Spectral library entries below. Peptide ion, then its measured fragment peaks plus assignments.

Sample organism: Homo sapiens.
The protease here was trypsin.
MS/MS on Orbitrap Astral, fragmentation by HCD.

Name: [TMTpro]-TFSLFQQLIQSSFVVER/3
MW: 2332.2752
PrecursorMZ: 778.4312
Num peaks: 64
120.0804 96 imm F
158.0935 5 y1-NH3
159.0905 5
165.1036 7
173.1299 4
175.1181 9 y1
216.0966 5 internal QS
239.1128 14
240.0964 10
242.1502 14 internal QL
245.1260 4
256.1452 6
257.1238 7 internal QQ
270.1559 4
276.1351 28 internal FQ
304.1599 14 y2
320.6823 4
348.1906 7 internal FSL
353.1915 5
368.2215 10
378.2652 5 a1
403.2289 6 y3
404.1931 6 internal FQQ
406.2698 6
421.2055 7 internal SSFV
450.7573 19
476.2594 4
479.3219 4
532.2344 7
534.3073 5
552.8340 5
553.3305 18 b2
578.8181 15
604.3049 4
612.3617 12 a3
622.3578 14 b3-H2O
635.8609 5
640.3608 38 b3
649.3695 10 y5
708.8823 8 y12-NH3^2
714.4098 5
725.4503 4 a4
735.4326 24 b4-H2O
743.9354 4
745.4791 6
751.3961 4
753.4437 100 b4
799.4465 6
823.4288 40 y7
851.3823 6
900.5145 29 b5
917.5391 5
934.4642 19 y8-NH3
951.4831 41 y8
1028.5677 14 b6
1064.5706 35 y9
1178.6681 9
1205.6221 14
1256.9945 5
1288.6943 5 y11-NH3
1305.7153 5 y11
1306.7065 8
1433.7655 5 y12
1459.9196 12
Est. probability: 99%

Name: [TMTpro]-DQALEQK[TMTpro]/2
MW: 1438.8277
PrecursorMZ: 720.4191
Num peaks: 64
112.0858 7
138.1954 7
195.0888 7
230.1694 46
232.1775 11
233.1807 13
291.1843 7
305.2154 30 whole tag
371.7095 7
388.2857 19
405.3134 9
420.2416 100 b1
421.2531 10
451.3196 64 y1
508.3388 10
520.3120 15
530.2746 7
548.2992 56 b2
561.3671 8 y2-H2O
562.3490 11 y2-NH3
579.3760 51 y2
591.3399 35 a3
618.3417 7
619.3353 46 b3
635.3287 7
646.3506 7
649.3444 10
674.9054 10
689.8947 7
690.4033 11 y3-H2O
691.5925 6
692.3768 8
698.4230 6
704.4277 27 a4
708.4210 38 y3
711.9018 7 parent-NH3^2
716.4197 9
729.4059 12
732.4203 40 b4
736.8750 7
821.4996 47 y4
822.3992 9
833.4626 7 a5
861.4639 86 b5
863.4758 8
878.4863 12
892.5429 19 y5
967.4998 9
989.5186 36 b6
1003.5839 7
1007.5245 6
1020.6013 18 y6
1135.6256 22
1189.6410 7
1192.6449 8
1207.6615 17
1261.7002 10
1262.6841 8
1277.7076 26
1278.6958 69
1279.6943 78
1281.7122 28
1283.7194 48
1284.7147 80
Est. probability: 99%

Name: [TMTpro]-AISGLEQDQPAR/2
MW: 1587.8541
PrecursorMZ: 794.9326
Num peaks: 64
112.0859 4 imm R-NH3
136.0705 5
158.0920 7 y1-NH3
175.1182 29 y1
229.1296 6 y2-NH3
230.1700 4
233.1792 7
305.2148 11 whole tag
326.1830 21 y3-NH3
343.2076 19 y3
348.2589 7 a1
349.1568 4
366.1495 4
372.1502 7 internal QDQ
376.2499 42 b1
417.2456 9
451.3186 5
453.2569 31 y4-H2O
454.2413 25 y4-NH3
461.3425 8 a2
471.2665 100 y4
485.2396 4
489.3371 21 b2
532.3768 5
536.9705 5
576.3663 12 b3
633.3848 8 b4
670.6099 5
705.8231 4
705.8738 4
714.3500 10 y6
744.7330 5
744.8244 14
746.4734 8 b5
777.4189 5
779.9252 4
785.9308 5 parent-H2O^2
830.8087 9
840.9348 5
875.5186 13 b6
893.0790 12
1013.5010 8 y9
1051.5408 7
1055.5779 4
1100.5319 19 y10
1118.6014 13 b8
1196.5803 6 y11-NH3
1213.6128 21 y11
1246.6565 9 b9
1284.6650 6
1356.6809 5
1359.6929 10
1367.7095 5
1397.6963 5
1414.7157 7
1416.7313 5
1426.7311 20
1427.7192 48
1428.7244 54
1429.7521 10
1430.7421 15
1431.7396 30
1432.7419 44
1433.7424 45
Est. probability: 99%